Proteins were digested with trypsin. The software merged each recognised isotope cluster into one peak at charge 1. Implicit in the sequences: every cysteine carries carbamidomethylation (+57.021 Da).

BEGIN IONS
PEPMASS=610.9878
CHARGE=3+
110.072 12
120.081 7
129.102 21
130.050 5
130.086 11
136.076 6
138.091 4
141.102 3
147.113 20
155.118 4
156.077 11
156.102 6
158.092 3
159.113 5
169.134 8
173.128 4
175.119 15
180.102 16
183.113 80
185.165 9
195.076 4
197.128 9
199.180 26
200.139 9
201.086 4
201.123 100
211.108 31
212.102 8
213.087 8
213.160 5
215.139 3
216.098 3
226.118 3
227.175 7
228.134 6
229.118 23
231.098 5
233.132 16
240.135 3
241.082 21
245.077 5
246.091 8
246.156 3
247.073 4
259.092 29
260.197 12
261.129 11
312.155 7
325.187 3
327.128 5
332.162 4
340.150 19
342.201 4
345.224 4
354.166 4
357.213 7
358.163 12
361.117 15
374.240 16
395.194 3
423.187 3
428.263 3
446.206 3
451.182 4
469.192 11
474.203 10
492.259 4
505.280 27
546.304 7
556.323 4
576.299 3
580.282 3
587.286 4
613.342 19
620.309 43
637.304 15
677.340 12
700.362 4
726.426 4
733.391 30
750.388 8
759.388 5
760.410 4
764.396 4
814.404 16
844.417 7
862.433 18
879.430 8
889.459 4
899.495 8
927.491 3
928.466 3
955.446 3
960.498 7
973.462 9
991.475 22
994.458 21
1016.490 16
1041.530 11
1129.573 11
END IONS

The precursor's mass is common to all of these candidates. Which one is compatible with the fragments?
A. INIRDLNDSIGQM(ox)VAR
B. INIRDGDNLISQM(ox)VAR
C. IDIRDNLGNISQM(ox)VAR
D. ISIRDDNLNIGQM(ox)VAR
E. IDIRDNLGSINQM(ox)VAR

The answer is D.

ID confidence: 0.99
Matched peaks: {"175.119": "y1 +R", "246.156": "y2 +A", "345.224": "y3 +V", "492.259": "y4 +M(ox)", "677.340": "y6 +GQ", "201.123": "b2 +IS", "700.362": "b6", "814.404": "b7 +N", "927.491": "b8 +L", "1041.530": "b9 +N", "158.092": "y1-NH3", "428.263": "y4-CH4SO", "556.323": "y5-CH4SO", "613.342": "y6-CH4SO", "726.426": "y7-CH4SO", "183.113": "b2-H2O", "173.128": "a2", "899.495": "a8", "446.206": "internal-IGQM(ox)"}